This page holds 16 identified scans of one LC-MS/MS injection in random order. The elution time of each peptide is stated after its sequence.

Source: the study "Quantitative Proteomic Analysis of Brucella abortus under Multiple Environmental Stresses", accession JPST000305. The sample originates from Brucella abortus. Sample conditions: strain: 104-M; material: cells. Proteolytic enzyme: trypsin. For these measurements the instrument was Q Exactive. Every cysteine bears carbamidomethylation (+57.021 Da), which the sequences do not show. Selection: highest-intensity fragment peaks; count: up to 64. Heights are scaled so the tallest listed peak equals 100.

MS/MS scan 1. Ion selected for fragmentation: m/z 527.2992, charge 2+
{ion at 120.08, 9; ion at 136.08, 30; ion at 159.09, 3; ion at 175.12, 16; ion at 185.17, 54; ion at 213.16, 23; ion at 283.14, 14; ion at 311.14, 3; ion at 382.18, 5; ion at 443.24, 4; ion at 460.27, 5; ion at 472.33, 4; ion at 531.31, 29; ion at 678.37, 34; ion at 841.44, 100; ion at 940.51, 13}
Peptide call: LVYFAWVR
Reliability: 0.99
Ions assigned:
175.12,y1
460.27,y3
531.31,y4
678.37,y5
841.44,y6
940.51,y7
213.16,b2
443.24,y3-NH3
185.17,a2
283.14,int YF-CO
311.14,int YF
382.18,int YFA
120.08,F immonium
136.08,Y immonium
159.09,W immonium
Elution time: 65.6 minutes

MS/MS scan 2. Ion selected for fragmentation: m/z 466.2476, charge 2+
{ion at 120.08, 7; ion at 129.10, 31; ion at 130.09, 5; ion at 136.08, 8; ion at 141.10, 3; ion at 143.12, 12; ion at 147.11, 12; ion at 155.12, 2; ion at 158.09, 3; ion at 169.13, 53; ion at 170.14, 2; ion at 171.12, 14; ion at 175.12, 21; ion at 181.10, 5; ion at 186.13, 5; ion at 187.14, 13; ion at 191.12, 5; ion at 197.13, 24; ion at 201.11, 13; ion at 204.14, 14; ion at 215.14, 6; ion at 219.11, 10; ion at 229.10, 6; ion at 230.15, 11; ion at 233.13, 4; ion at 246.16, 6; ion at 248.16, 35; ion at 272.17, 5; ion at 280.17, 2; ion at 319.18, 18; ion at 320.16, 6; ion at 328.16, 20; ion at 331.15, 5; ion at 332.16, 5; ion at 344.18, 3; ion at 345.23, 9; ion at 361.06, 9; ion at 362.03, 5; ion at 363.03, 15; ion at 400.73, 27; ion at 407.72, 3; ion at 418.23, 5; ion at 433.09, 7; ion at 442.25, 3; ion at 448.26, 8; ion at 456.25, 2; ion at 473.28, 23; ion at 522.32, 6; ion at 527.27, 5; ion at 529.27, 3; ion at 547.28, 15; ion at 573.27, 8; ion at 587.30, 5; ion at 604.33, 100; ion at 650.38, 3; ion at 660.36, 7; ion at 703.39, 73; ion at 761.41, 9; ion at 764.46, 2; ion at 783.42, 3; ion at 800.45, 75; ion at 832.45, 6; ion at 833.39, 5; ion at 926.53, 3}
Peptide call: MPVMQAVR
Reliability: 0.99
Ions assigned:
175.12,y1
345.23,y3
473.28,y4
604.33,y5
703.39,y6
800.45,y7
400.73,y7++
229.10,b2
158.09,y1-NH3
587.30,y5-NH3
783.42,y7-NH3
197.13,int PV
331.15,int MQA
527.27,int PVMQA
Elution time: 34.9 minutes

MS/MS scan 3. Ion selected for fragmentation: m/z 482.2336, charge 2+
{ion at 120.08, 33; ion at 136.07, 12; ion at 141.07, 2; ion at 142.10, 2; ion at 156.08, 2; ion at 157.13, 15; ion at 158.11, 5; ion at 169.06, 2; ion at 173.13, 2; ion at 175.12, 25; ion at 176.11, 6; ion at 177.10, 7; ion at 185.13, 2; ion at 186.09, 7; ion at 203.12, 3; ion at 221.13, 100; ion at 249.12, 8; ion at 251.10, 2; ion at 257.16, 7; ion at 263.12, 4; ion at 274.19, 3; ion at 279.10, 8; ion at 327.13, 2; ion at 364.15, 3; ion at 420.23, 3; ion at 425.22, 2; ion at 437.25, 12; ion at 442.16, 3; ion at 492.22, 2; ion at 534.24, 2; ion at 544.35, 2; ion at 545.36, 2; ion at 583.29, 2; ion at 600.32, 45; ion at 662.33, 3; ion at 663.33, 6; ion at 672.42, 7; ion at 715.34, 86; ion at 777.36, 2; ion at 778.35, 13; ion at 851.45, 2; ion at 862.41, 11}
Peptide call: TFDYYVR
Reliability: 0.99
Ions assigned:
175.12,y1
274.19,y2
437.25,y3
600.32,y4
715.34,y5
862.41,y6
249.12,b2
364.15,b3
257.16,y2-NH3
420.23,y3-NH3
583.29,y4-NH3
221.13,a2
251.10,int DY-CO
279.10,int DY
327.13,int YY
442.16,int DYY
120.08,F immonium
136.07,Y immonium
Elution time: 41.8 minutes

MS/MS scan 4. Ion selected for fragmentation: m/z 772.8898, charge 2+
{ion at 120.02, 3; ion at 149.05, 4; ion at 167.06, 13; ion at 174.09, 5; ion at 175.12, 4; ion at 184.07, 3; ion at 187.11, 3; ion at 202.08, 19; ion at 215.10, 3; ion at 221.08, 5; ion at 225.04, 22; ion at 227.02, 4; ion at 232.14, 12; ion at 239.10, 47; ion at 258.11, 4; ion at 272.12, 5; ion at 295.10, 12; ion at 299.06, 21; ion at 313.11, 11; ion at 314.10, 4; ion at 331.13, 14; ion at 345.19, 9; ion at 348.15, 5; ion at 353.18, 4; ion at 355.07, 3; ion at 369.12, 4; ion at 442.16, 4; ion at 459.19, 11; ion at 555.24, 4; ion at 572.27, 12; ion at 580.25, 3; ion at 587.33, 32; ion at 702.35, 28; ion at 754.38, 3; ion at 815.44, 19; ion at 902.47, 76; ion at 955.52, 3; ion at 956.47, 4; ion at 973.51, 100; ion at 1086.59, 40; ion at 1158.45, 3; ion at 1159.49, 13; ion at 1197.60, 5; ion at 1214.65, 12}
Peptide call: NSEQLASLDNQLGR
Reliability: 0.99
Ions assigned:
175.12,y1
232.14,y2
587.33,y5
702.35,y6
815.44,y7
902.47,y8
973.51,y9
1086.59,y10
1214.65,y11
202.08,b2
331.13,b3
459.19,b4
572.27,b5
956.47,y9-NH3
184.07,b2-H2O
313.11,b3-H2O
314.10,b3-NH3
442.16,b4-NH3
555.24,b5-NH3
174.09,a2
258.11,int EQ
Elution time: 44.4 minutes

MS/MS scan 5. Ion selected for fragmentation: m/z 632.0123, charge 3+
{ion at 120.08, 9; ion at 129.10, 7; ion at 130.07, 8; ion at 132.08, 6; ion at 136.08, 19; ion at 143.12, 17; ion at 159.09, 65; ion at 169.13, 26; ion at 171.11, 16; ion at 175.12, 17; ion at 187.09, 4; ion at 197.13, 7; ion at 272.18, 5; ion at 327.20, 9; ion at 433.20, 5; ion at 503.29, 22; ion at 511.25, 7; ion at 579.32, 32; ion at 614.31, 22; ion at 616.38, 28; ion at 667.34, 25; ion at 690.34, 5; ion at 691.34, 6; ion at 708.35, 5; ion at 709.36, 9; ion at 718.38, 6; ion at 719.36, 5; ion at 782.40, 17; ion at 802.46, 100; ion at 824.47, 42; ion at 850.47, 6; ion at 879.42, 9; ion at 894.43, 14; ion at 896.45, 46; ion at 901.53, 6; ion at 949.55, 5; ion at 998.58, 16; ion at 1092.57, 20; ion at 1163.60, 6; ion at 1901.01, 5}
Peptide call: KIEQDPANPVWLQTVR
Reliability: 0.99
Ions assigned:
175.12,y1
503.29,y4
616.38,y5
802.46,y6
901.53,y7
998.58,y8
614.31,b5
782.40,b7
896.45,b8
1092.57,b10
879.42,b8-NH3
169.13,int PV-CO
197.13,int PV
159.09,W immonium
Elution time: 50.6 minutes

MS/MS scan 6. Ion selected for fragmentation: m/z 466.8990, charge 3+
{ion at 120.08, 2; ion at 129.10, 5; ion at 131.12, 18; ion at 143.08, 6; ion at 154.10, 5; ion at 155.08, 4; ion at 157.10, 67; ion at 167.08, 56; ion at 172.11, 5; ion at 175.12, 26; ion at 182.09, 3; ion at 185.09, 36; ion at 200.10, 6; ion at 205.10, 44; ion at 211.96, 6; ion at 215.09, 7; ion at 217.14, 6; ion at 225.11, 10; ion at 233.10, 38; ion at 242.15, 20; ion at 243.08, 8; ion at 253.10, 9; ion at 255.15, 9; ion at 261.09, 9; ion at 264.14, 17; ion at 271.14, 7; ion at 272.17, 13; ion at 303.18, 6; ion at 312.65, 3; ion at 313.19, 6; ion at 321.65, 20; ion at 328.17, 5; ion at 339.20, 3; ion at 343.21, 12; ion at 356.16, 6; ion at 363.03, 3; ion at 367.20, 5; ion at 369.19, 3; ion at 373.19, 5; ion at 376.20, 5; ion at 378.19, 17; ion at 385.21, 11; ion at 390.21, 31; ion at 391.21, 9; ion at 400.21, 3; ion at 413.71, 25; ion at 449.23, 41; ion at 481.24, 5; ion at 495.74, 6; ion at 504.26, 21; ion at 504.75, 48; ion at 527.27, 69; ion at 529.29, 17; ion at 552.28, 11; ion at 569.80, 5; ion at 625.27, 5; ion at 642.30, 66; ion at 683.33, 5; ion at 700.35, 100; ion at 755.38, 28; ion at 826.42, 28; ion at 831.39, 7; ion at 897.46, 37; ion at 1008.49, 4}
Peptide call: EMLQAAIDHSQR
Reliability: 0.99
Ions assigned:
175.12,y1
303.18,y2
390.21,y3
527.27,y4
264.14,y4++
642.30,y5
321.65,y5++
755.38,y6
378.19,y6++
826.42,y7
413.71,y7++
897.46,y8
449.23,y8++
569.80,y10++
261.09,b2
625.27,y5-NH3
312.65,y5-H2O++
369.19,y6-H2O++
1008.49,y9-NH3
504.26,y9-H2O++
504.75,y9-NH3++
243.08,b2-H2O
356.16,b3-H2O
233.10,a2
143.08,int AA
172.11,int QA-CO
200.10,int QA
242.15,int LQ
271.14,int QAA
313.19,int LQA
373.19,int MLQ
Elution time: 33.7 minutes

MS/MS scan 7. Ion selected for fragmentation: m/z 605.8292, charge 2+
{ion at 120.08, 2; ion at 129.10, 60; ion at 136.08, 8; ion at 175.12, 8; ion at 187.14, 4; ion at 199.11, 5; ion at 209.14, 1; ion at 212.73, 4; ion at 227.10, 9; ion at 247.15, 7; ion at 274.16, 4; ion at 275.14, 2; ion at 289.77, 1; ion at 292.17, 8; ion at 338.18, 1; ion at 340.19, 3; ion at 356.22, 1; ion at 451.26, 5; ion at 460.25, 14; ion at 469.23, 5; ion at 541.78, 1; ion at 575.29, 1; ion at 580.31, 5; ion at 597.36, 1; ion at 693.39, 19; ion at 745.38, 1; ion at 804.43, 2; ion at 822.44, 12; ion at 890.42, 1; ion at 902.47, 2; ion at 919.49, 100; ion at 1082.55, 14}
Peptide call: KYPELEIYR
Reliability: 0.99
Ions assigned:
175.12,y1
338.18,y2
451.26,y3
580.31,y4
693.39,y5
822.44,y6
919.49,y7
460.25,y7++
1082.55,y8
541.78,y8++
292.17,b2
804.43,y6-H2O
902.47,y7-NH3
274.16,b2-H2O
275.14,b2-NH3
199.11,int PE-CO
227.10,int PE
340.19,int PEL
469.23,int PELE
745.38,int PELEIY
136.08,Y immonium
Elution time: 42.9 minutes

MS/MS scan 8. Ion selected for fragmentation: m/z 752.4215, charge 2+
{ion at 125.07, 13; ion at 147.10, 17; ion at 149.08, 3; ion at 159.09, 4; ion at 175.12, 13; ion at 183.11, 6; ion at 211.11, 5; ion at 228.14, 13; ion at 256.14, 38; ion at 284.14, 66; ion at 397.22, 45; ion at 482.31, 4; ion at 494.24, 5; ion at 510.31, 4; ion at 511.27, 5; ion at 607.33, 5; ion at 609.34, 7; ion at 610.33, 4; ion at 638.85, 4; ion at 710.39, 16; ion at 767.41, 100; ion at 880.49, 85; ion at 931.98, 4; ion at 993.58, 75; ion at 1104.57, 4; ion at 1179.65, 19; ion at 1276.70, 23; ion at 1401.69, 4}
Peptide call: LNPWLIGTGITYR
Reliability: 0.99
Ions assigned:
175.12,y1
609.34,y5
710.39,y6
767.41,y7
880.49,y8
993.58,y9
1179.65,y10
1276.70,y11
638.85,y11++
228.14,b2
511.27,b4
211.11,b2-NH3
494.24,b4-NH3
607.33,b5-NH3
256.14,int PW-CO
284.14,int PW
397.22,int PWL
159.09,W immonium
Elution time: 67.7 minutes

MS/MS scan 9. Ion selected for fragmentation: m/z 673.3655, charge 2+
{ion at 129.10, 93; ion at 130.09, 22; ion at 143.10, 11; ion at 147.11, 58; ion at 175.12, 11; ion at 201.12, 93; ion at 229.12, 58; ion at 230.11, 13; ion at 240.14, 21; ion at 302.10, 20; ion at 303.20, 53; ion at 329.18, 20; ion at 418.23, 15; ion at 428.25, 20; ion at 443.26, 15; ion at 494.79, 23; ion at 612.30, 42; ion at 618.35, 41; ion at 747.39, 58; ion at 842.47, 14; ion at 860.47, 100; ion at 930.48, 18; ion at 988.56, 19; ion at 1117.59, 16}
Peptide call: DLEKLESIDGVK
Reliability: 0.99
Ions assigned:
147.11,y1
303.20,y3
418.23,y4
618.35,y6
747.39,y7
860.47,y8
988.56,y9
494.79,y9++
229.12,b2
129.10,y1-H2O
130.09,y1-NH3
842.47,y8-H2O
201.12,a2
Elution time: 45.5 minutes

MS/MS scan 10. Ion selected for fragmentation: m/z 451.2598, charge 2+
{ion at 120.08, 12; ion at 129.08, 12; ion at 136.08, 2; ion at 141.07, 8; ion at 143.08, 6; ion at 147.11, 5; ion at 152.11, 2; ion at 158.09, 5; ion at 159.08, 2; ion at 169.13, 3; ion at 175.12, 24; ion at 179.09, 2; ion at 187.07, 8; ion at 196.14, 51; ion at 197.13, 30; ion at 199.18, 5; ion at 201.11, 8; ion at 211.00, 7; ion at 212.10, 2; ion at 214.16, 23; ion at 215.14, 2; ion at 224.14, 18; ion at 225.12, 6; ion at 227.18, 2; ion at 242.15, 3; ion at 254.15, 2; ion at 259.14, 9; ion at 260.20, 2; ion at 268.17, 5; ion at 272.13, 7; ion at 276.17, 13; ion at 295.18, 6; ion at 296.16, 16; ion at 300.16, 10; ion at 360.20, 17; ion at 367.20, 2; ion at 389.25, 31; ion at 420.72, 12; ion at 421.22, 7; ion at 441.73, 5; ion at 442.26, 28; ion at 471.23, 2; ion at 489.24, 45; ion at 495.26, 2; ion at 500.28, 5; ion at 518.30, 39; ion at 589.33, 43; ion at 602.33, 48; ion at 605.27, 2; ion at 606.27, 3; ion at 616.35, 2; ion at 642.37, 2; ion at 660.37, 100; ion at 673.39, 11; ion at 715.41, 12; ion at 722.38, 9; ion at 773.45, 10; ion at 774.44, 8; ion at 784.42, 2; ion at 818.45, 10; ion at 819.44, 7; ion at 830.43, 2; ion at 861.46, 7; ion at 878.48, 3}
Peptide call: QLAAEITR
Reliability: 0.99
Ions assigned:
175.12,y1
276.17,y2
389.25,y3
518.30,y4
589.33,y5
660.37,y6
773.45,y7
242.15,b2
158.09,y1-NH3
259.14,y2-NH3
500.28,y4-H2O
224.14,b2-H2O
225.12,b2-NH3
295.18,b3-H2O
296.16,b3-NH3
367.20,b4-NH3
495.26,b5-H2O
214.16,a2
442.26,p-H2O++
143.08,int AA
197.13,int IT-H2O
215.14,int IT
272.13,int AAE
Elution time: 28.1 minutes

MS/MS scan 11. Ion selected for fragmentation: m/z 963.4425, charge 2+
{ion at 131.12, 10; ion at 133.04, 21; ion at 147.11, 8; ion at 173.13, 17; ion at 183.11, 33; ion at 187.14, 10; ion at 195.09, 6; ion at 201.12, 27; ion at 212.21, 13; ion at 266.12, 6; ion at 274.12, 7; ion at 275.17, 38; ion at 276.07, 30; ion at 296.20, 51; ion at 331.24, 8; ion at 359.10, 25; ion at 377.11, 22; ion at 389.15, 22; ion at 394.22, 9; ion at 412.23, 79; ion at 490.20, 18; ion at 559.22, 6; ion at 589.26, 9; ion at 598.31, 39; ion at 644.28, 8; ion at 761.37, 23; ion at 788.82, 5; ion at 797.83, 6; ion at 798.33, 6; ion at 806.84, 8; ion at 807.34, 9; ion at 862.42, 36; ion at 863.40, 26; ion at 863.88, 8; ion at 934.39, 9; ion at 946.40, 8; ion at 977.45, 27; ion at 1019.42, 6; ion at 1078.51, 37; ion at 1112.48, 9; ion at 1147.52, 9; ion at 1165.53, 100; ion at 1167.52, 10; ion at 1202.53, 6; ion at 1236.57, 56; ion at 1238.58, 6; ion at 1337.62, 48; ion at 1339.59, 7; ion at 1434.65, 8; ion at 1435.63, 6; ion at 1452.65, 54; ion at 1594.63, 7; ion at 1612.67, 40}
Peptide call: VTLCDTASTDTYWHGAK
Reliability: 0.99
Ions assigned:
147.11,y1
275.17,y3
412.23,y4
598.31,y5
761.37,y6
862.42,y7
977.45,y8
1078.51,y9
1165.53,y10
1236.57,y11
1337.62,y12
1452.65,y13
1612.67,y14
806.84,y14++
201.12,b2
589.26,b5
394.22,y4-H2O
1147.52,y10-H2O
1435.63,y13-NH3
797.83,y14-H2O++
798.33,y14-NH3++
183.11,b2-H2O
296.20,b3-H2O
173.13,a2
195.09,int HG
266.12,int HGA
274.12,int LC
276.07,int CD
359.10,int CDT-H2O
377.11,int CDT
389.15,int LCD
490.20,int TLCD
133.04,C(cam) immonium
807.34,y14++ isotope
Elution time: 42.9 minutes

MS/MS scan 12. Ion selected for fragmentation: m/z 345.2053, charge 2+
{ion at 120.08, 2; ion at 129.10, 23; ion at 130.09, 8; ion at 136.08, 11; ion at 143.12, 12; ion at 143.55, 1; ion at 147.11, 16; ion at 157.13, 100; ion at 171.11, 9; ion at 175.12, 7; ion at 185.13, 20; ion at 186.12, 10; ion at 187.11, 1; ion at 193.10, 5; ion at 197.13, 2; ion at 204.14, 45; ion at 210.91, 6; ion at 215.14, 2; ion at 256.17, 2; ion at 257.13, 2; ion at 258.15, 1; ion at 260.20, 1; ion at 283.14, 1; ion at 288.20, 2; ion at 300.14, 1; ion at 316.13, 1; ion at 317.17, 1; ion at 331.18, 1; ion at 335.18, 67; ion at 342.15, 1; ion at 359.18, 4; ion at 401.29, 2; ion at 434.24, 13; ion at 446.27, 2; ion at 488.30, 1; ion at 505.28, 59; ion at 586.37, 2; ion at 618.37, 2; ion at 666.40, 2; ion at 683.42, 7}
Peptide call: AIAVMGK
Reliability: 0.99
Ions assigned:
147.11,y1
204.14,y2
335.18,y3
434.24,y4
505.28,y5
618.37,y6
185.13,b2
256.17,b3
129.10,y1-H2O
130.09,y1-NH3
186.12,y2-H2O
187.11,y2-NH3
317.17,y3-H2O
157.13,a2
143.12,int AV-CO
171.11,int AV
Elution time: 25.1 minutes

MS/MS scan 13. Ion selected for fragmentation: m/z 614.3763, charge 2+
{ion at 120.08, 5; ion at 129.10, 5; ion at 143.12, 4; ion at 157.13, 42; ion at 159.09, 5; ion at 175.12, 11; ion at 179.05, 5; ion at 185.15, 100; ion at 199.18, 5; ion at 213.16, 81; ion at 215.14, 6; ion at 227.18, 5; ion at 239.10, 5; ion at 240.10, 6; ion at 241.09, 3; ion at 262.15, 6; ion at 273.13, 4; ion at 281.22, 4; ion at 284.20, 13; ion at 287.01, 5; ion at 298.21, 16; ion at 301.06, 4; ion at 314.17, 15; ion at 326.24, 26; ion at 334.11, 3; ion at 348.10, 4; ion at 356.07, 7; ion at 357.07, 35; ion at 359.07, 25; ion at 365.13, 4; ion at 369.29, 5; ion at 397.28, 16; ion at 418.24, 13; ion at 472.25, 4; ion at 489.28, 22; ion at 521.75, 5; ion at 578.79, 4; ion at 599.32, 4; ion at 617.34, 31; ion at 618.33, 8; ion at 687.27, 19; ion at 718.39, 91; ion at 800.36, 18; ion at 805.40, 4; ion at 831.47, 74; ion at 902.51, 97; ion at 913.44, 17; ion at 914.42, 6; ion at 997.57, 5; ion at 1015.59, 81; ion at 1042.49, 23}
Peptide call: VLLALTQAGVSR
Reliability: 0.99
Ions assigned:
175.12,y1
262.15,y2
418.24,y4
489.28,y5
617.34,y6
718.39,y7
831.47,y8
902.51,y9
1015.59,y10
213.16,b2
326.24,b3
397.28,b4
472.25,y5-NH3
599.32,y6-H2O
369.29,a4
199.18,int LL-CO
215.14,int LT
227.18,int LL
298.21,int LLA
Elution time: 50.5 minutes

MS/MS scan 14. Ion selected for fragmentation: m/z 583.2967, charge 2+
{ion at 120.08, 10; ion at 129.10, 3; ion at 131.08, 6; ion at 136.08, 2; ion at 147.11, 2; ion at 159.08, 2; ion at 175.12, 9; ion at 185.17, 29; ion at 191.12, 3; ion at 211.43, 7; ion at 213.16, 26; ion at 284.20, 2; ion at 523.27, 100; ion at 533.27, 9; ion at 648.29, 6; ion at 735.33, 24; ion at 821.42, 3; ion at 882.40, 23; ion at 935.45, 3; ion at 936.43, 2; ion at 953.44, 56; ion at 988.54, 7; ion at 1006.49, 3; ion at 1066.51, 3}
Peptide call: VLAFSDEQTR
Reliability: 0.99
Ions assigned:
175.12,y1
533.27,y4
648.29,y5
735.33,y6
882.40,y7
953.44,y8
1066.51,y9
213.16,b2
284.20,b3
185.17,a2
120.08,F immonium
Elution time: 36.4 minutes

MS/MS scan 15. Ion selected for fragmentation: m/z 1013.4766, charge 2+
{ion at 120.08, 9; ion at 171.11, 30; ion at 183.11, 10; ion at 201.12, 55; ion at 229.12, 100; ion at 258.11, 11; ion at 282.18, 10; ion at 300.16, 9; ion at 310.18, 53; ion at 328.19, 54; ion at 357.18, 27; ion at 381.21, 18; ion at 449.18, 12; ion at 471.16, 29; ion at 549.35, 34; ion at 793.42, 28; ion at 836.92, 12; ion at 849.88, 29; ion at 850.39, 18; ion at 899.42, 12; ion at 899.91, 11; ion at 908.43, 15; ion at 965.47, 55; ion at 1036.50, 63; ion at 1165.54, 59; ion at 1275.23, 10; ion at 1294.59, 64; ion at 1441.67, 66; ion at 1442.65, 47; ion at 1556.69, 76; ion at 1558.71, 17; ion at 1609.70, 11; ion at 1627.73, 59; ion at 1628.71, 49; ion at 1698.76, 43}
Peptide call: EVVAADFEEAGDEDVFRK
Reliability: 0.99
Ions assigned:
549.35,y4
793.42,y6
965.47,y8
1036.50,y9
1165.54,y10
1294.59,y11
1441.67,y12
1556.69,y13
1627.73,y14
1698.76,y15
849.88,y15++
899.42,y16++
229.12,b2
328.19,b3
1609.70,y14-H2O
310.18,b3-H2O
381.21,b4-H2O
201.12,a2
171.11,int VA
258.11,int AAD
357.18,int VAAD
120.08,F immonium
Elution time: 52.5 minutes

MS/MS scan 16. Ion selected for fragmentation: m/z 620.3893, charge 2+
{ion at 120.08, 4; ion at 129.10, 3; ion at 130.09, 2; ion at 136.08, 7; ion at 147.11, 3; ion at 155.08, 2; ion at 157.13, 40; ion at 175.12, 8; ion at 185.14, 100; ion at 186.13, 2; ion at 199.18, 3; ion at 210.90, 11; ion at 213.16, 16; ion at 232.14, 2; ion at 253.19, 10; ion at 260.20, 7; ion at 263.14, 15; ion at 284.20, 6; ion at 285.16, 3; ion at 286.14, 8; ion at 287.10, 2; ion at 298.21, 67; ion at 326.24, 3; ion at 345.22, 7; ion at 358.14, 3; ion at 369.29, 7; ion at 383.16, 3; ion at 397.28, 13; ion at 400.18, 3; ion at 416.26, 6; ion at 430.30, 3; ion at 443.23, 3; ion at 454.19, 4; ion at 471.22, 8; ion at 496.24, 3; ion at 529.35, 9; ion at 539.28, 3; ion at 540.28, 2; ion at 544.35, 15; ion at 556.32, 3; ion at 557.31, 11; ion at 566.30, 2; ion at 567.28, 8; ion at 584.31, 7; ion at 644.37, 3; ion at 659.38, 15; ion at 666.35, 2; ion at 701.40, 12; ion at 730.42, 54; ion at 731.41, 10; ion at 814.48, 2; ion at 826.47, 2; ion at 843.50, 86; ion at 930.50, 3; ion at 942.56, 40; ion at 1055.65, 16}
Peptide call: ALLVLADNGLIK
Reliability: 0.99
Ions assigned:
147.11,y1
260.20,y2
430.30,y4
544.35,y5
659.38,y6
730.42,y7
843.50,y8
942.56,y9
1055.65,y10
298.21,b3
397.28,b4
129.10,y1-H2O
130.09,y1-NH3
826.47,y8-NH3
157.13,a2
369.29,a4
213.16,int LV
284.20,int VLA
285.16,int NGL
287.10,int DNG
326.24,int LLV
358.14,int ADNG
Further peaks fit a co-eluting peptide: GDIIADGPSTDLGDLALGR, 3+, precursor 619.32. Ions: y1 175.12, y2 232.14, b3 286.14, y3 345.22, y4 416.26, y5 529.35, y6 644.37, y7 701.40, y8 814.48
Elution time: 63.6 minutes